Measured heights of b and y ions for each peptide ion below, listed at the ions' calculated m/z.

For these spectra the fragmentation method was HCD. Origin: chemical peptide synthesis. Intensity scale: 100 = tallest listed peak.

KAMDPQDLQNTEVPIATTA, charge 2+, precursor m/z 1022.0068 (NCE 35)
191.103 / 52 "y2"
200.139 / 4 "b2"
292.150 / 11 "y3"
331.180 / 9 "b3"
363.187 / 10 "y4"
446.207 / 57 "b4"
476.271 / 2 "y5"
514.247 / 5 "b9++"
543.260 / 5 "b5"
571.269 / 7 "b10++"
573.324 / 100 "y6"
621.793 / 23 "b11++"
671.318 / 15 "b6"
672.393 / 6 "y7"
686.314 / 14 "b12++"
735.848 / 10 "b13++"
784.375 / 6 "b14++"
786.345 / 31 "b7"
899.429 / 28 "b8"
1027.488 / 20 "b9"
1141.531 / 9 "b10"
1242.578 / 3 "b11"
1371.621 / 17 "b12"
1470.689 / 26 "b13"

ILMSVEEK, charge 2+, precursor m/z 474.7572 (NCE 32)
147.113 / 41 "y1"
227.175 / 31 "b2"
276.155 / 30 "y2"
405.198 / 21 "y3"
418.215 / 14 "y7++"
504.266 / 17 "y4"
544.316 / 4 "b5"
591.298 / 38 "y5"
722.339 / 100 "y6"
835.423 / 33 "y7"

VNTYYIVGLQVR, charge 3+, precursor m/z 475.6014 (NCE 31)
175.119 / 16 "y1"
258.169 / 2 "y4++"
274.187 / 7 "y2"
336.214 / 3 "y6++"
402.246 / 17 "y3"
515.330 / 12 "y4"
572.352 / 100 "y5"
641.293 / 7 "b5"
671.420 / 38 "y6"
784.504 / 3 "y7"

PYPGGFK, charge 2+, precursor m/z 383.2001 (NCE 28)
147.113 / 6 "y1"
253.142 / 6 "y5++"
261.123 / 16 "b2"
294.181 / 3 "y2"
334.674 / 1 "y6++"
351.203 / 5 "y3"
408.224 / 8 "y4"
505.277 / 100 "y5"
619.287 / 1 "b6"
668.340 / 13 "y6"

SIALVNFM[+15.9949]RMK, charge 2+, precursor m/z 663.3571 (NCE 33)
147.113 / 10 "y1"
201.123 / 58 "b2"
272.160 / 100 "b3"
278.153 / 3 "y2"
385.245 / 31 "b4"
421.704 / 4 "y6++"
434.254 / 7 "y3"
471.238 / 12 "y7++"
484.313 / 5 "b5"
524.784 / 2 "b9++"
527.780 / 20 "y8++"
563.299 / 42 "y9++"
581.290 / 8 "y4"
619.841 / 4 "y10++"
728.358 / 13 "y5"
842.401 / 52 "y6"
941.470 / 41 "y7"
1054.554 / 14 "y8"
1125.591 / 31 "y9"
1179.601 / 2 "b10"

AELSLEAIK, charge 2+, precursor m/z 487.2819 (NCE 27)
147.113 / 7 "y1"
201.087 / 100 "b2"
260.197 / 5 "y2"
287.184 / 1 "y5++"
314.171 / 10 "b3"
330.700 / 2 "y6++"
331.234 / 8 "y3"
387.242 / 9 "y7++"
401.203 / 9 "b4"
451.763 / 1 "y8++"
460.277 / 10 "y4"
514.287 / 7 "b5"
573.361 / 14 "y5"
643.330 / 1 "b6"
660.393 / 56 "y6"
714.367 / 1 "b7"
773.477 / 83 "y7"
827.451 / 1 "b8"
902.519 / 3 "y8"

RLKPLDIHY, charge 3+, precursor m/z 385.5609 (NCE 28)
182.081 / 62 "y1"
199.647 / 2 "b3++"
248.174 / 32 "b4++"
270.192 / 30 "b2"
304.716 / 13 "b5++"
319.140 / 49 "y2"
362.229 / 31 "b6++"
379.198 / 71 "y6++"
398.287 / 100 "b3"
418.771 / 26 "b7++"
432.224 / 22 "y3"
443.245 / 2 "y7++"
487.301 / 85 "b8++"
547.251 / 36 "y4"
608.424 / 2 "b5"
660.335 / 22 "y5"
723.451 / 16 "b6"
757.388 / 12 "y6"
836.535 / 9 "b7"